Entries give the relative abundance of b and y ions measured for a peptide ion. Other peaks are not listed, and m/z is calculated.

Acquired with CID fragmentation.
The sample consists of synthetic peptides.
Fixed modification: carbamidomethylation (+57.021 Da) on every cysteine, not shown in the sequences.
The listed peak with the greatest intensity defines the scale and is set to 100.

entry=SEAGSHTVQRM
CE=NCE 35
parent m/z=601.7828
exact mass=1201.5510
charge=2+
> 217.082 6 = b2
> 288.119 3 = b3
> 306.159 8 = y2
> 386.200 12 = y6++
> 429.716 3 = y7++
> 432.173 3 = b5
> 434.218 14 = y3
> 449.207 5 = b9++
> 458.227 21 = y8++
> 493.745 100 = y9++
> 527.257 30 = b10++
> 533.286 18 = y4
> 558.267 6 = y10++
> 569.231 8 = b6
> 634.334 30 = y5
> 670.279 8 = b7
> 769.348 6 = b8
> 771.393 22 = y6
> 858.425 5 = y7
> 897.406 4 = b9
> 915.447 10 = y8
> 986.484 8 = y9

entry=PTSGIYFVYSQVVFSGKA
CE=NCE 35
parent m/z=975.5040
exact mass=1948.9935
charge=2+
> 343.161 4 = b4
> 362.203 11 = y4
> 456.245 16 = b5
> 461.753 1 = y9++
> 509.272 41 = y5
> 592.819 3 = y11++
> 608.340 21 = y6
> 619.309 20 = b6
> 666.353 3 = y12++
> 707.409 10 = y7
> 747.885 10 = y13++
> 766.377 28 = b7
> 804.427 5 = y14++
> 835.467 13 = y8
> 865.445 51 = b8
> 876.454 11 = y16++
> 922.499 52 = y9
> 926.978 14 = y17++
> 930.980 10 = b17++
> 1028.509 19 = b9
> 1085.563 100 = y10
> 1115.541 15 = b10
> 1184.631 48 = y11
> 1243.599 11 = b11
> 1331.699 70 = y12
> 1342.668 23 = b12
> 1441.736 40 = b13
> 1494.763 60 = y13
> 1588.805 12 = b14
> 1607.847 3 = y14
> 1664.868 6 = y15
> 1675.837 5 = b15
> 1732.858 4 = b16
> 1751.900 5 = y16

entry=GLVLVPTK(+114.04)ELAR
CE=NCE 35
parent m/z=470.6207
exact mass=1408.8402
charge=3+
> 171.113 11 = b2
> 246.156 3 = y2
> 270.181 16 = b3
> 359.240 2 = y3
> 365.714 2 = y5++
> 383.265 11 = b4
> 416.238 4 = y6++
> 461.790 9 = b8++
> 464.764 37 = y7++
> 482.334 10 = b5
> 488.283 5 = y4
> 514.298 44 = y8++
> 526.311 2 = b9++
> 570.840 100 = y9++
> 579.386 2 = b6
> 582.853 5 = b10++
> 618.372 1 = b11++
> 620.375 86 = y10++
> 676.917 1 = y11++
> 928.521 2 = y7